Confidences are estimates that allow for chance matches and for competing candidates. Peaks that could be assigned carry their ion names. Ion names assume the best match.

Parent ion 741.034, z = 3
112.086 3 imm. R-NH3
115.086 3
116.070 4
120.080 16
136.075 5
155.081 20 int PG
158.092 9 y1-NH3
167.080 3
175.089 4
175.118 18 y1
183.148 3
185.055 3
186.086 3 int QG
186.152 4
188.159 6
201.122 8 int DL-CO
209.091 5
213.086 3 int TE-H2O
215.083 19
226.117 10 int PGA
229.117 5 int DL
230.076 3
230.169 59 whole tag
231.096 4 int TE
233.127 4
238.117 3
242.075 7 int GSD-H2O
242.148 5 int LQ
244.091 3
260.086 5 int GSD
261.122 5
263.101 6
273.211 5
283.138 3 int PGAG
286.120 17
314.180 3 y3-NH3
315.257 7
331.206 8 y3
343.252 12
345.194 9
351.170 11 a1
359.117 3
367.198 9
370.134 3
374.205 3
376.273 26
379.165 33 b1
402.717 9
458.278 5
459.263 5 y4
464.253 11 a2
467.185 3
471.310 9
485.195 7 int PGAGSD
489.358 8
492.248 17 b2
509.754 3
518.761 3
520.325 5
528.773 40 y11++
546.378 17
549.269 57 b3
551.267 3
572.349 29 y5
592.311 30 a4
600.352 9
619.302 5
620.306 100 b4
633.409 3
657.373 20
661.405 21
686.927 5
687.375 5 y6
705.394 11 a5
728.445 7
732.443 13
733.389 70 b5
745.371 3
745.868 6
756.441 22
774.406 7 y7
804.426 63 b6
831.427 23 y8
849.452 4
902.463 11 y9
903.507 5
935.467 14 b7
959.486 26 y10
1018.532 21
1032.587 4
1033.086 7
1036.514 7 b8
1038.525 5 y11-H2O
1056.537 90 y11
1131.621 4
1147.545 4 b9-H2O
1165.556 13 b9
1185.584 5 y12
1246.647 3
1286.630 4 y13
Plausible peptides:
#1 [TMT6plex]-C[Methylthio]IGAIAMTEPGAGSDLQGVR (confident)
Modified residues: a TMT 6/10/11-plex tag on the N-terminus and methylthio (MMTS) blocking on C1
Calculated monoisotopic mass: 2220.0904 Da
Share of listed intensity explained: 67%
Backbone bonds with an ion: 18 of 19
Neutral mass: 2220.080 Da
Order not shown by the fragments: G18-V19

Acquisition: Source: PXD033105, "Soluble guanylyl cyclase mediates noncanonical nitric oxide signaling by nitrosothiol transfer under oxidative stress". The study covers Mus musculus and Rattus norvegicus. Proteins were subjected to digestion with trypsin. The mass spectrometer was Q Exactive HF.